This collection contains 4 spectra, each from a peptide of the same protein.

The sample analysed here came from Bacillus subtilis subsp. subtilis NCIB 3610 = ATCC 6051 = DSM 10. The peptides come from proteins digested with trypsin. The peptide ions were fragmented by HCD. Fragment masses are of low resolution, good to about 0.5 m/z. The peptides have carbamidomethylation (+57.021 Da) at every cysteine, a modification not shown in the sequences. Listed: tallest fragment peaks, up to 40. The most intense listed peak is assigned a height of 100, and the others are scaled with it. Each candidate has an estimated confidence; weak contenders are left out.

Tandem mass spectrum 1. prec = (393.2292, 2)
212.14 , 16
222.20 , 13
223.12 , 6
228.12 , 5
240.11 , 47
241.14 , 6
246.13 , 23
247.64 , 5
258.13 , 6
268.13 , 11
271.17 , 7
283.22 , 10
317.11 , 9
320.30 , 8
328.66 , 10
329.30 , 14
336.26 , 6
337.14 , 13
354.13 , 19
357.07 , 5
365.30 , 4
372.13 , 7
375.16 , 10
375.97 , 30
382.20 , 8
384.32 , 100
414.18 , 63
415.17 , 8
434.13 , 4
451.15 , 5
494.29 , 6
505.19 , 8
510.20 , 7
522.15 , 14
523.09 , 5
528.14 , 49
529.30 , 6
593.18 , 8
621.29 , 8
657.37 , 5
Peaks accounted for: 246.13 is y2+ +VK; 317.11 is y3+ +A; 414.18 is y4+ +P; 528.14 is y5+ +N; 328.66 is y6++ +K; 258.13 is b2+ +EK; 372.13 is b3+ +N; 228.12 is y2-H2O+; 510.20 is y5-H2O+; 240.11 is b2-H2O+; 354.13 is b3-H2O+; 451.15 is b4-H2O+; 522.15 is b5-H2O+; 621.29 is b6-H2O+; 384.32 is prec-H2O++; 415.17 is y4+ 13C; 529.30 is y5+ 13C
Candidate sequences:
1. EKNPAVK - 0.99

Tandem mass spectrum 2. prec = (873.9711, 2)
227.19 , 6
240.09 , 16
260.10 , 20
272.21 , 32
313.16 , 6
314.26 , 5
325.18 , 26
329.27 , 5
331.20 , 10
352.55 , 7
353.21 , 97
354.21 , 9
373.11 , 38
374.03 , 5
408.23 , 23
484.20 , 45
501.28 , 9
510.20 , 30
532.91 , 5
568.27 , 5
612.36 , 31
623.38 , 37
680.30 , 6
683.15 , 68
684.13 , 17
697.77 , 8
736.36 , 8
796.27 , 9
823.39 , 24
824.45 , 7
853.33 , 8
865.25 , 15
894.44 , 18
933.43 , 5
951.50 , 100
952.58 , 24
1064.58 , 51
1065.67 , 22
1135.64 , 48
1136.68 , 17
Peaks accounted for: 272.21 is y2+ +PR; 373.11 is y3+ +T; 510.20 is y4+ +H; 623.38 is y5+ +I; 736.36 is y6+ +I; 823.39 is y7+ +S; 894.44 is y8+ +A; 951.50 is y9+ +G; 1064.58 is y10+ +L; 532.91 is y10++; 1135.64 is y11+ +A; 568.27 is y11++; 697.77 is y13++ +MQ; 240.09 is b2+ +[-17.0265]-QQ; 353.21 is b3+ +I; 484.20 is b4+ +M; 612.36 is b5+ +Q; 683.15 is b6+ +A; 796.27 is b7+ +L; 853.33 is b8+ +G; 933.43 is y9-H2O+; 325.18 is a3+; 865.25 is prec-H2O++; 354.21 is b3+ 13C; 374.03 is y3+ 13C; 684.13 is b6+ 13C; 824.45 is y7+ 13C; 952.58 is y9+ 13C; 1065.67 is y10+ 13C; 1136.68 is y11+ 13C
Candidate sequences:
1. [-17.0265]-QQIMQALGASIIHTPR - 0.99

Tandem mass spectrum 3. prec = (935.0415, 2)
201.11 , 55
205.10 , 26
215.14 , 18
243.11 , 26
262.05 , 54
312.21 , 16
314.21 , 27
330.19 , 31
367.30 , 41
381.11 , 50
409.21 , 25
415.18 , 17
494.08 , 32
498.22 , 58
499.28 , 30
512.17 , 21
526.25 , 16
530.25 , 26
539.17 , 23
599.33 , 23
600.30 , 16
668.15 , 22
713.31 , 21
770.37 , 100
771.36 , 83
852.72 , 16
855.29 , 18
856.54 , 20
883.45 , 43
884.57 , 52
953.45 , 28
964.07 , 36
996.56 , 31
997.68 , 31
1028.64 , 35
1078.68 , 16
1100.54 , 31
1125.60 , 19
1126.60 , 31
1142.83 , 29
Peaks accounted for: 498.22 is y4+; 599.33 is y5+ +T; 713.31 is y6+ +N; 770.37 is y7+ +G; 883.45 is y8+ +I; 996.56 is y9+ +L; 1125.60 is y10+ +E; 884.57 is y16++; 201.11 is b2+ +TV; 314.21 is b3+ +I; 415.18 is b4+ +T; 530.25 is b5+ +D; 512.17 is b5-H2O+; 855.29 is b8-H2O+
Candidate sequences:
1. TVITDITELIGNTPLLR - 0.99

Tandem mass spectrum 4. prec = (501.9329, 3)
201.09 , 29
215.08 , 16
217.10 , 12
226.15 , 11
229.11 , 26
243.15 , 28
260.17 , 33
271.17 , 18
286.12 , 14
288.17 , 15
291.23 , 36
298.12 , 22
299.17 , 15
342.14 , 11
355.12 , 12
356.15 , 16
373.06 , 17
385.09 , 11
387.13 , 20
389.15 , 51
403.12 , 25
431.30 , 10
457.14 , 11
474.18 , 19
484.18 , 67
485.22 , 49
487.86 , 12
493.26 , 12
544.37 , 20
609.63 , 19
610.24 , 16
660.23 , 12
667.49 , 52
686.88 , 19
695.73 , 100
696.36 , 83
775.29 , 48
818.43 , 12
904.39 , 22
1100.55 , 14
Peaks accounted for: 291.23 is y3+ +SGK; 260.17 is y5++ +LD; 431.30 is y8++ +RDA; 288.17 is y8+++; 487.86 is y9++ +I; 544.37 is y10++ +L; 610.24 is y11++ +M; 667.49 is y12++ +D; 695.73 is y13++ +G; 286.12 is b3+ +LGD; 493.26 is b9++; 686.88 is y13-H2O++; 484.18 is b9-H2O++; 389.15 is y4-NH3+ or a4+
Candidate sequences:
1. LGDMLIRDALDSGK - 0.99

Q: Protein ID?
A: O-acetylserine dependent cystathionine beta-synthase (mccA, O05393).

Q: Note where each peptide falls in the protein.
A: TVITDITELIGNTPLLR (2-18), LGDMLIRDALDSGK (47-60), QQIMQALGASIIHTPR (103-118), EKNPAVK (192-198).

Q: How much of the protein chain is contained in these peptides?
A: Coverage = 54/307 residues = 18%.